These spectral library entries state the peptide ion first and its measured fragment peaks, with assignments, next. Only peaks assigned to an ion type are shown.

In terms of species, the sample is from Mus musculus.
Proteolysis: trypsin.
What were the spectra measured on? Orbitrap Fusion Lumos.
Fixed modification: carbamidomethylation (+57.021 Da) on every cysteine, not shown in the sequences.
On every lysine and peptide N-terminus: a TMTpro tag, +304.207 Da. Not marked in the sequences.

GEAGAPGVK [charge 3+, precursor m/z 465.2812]
	305.214=553 [whole tag]
	362.235=208 [b1]
	451.319=999 [y1]
	463.283=98 [a2]
	491.278=430 [b2]
	534.320=65 [a3]
	550.387=143 [y2]
	562.315=244 [b3]
	591.342=56 [a4]
	607.409=471 [y3]
	619.336=752 [b4]
	662.378=202 [a5]
	690.372=224 [b5]
	704.461=167 [y4]
Conf.: 99%

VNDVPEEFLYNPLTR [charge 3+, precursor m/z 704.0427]
	120.081=137 [immonium F]
	136.075=61 [immonium Y]
	175.119=84 [y1]
	183.149=28 [int(PL-CO)]
	199.107=135 [int(PE-CO)]
	211.144=22 [int(PL)]
	212.103=14 [int(NP)]
	227.102=247 [int(PE)]
	230.077=13 [int(ND)]
	241.082=13 [int(EE-H2O)]
	249.123=19 [int(EF-CO)]
	259.092=23 [int(EE)]
	259.140=25 [y2-NH3]
	276.166=27 [y2]
	277.118=21 [int(EF)]
	278.113=28 [int(YN)]
	305.214=66 [whole tag]
	312.191=19 [int(PLT)]
	356.145=282 [int(PEE)]
	376.288=32 [a1]
	404.282=134 [b1]
	469.276=84 [y4-NH3]
	486.303=186 [y4]
	503.213=53 [int(PEEF)]
	518.325=73 [b2]
	583.319=46 [y5-NH3]
	600.346=176 [y5]
	616.327=16 [b3-NH3]
	633.352=999 [b3]
	732.420=571 [b4]
	763.409=454 [y6]
	876.492=241 [y7]
	958.515=37 [b6]
	1023.560=243 [y8]
	1087.557=93 [b7]
	1134.591=29 [y9-H2O]
	1152.603=193 [y9]
	1234.626=22 [b8]
	1263.634=35 [y10-H2O]
	1281.645=129 [y10]
	1378.697=220 [y11]
Conf.: 99%